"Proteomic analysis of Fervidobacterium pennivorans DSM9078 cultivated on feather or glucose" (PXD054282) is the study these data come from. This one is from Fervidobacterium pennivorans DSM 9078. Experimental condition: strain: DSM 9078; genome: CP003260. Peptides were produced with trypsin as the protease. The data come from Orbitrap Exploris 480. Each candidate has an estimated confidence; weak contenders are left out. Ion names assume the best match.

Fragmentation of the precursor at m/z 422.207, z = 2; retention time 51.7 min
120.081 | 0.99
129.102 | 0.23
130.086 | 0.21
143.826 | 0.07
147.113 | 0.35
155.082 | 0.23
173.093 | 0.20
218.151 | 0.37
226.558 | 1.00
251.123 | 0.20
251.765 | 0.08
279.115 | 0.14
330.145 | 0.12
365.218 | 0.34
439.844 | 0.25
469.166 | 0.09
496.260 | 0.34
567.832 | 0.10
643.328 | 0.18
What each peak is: 147.113: y1; 218.151: y2; 365.218: y3; 496.260: y4; 643.328: y5; 129.102: y1-H2O; 130.086: y1-NH3; 330.145: b3-H2O; 173.093: a2; 251.123: int(FM-CO); 279.115: int(FM); 120.081: imm(F)
Sequences that fit: {"EAFMFAK": 0.99}
Modifications: none; Molecular formula: C40H58N8O10S; Share of listed intensity explained: 67%; Protein match: Carbohydrate ABC transporter substrate-binding protein, CUT1 family (Ferpe_0815, H9UBN8); Position in protein: 299-305; Protein's organism: Fervidobacterium pennivorans; Precursor neutral mass: 842.399 Da; Order taken from the database: E1-A2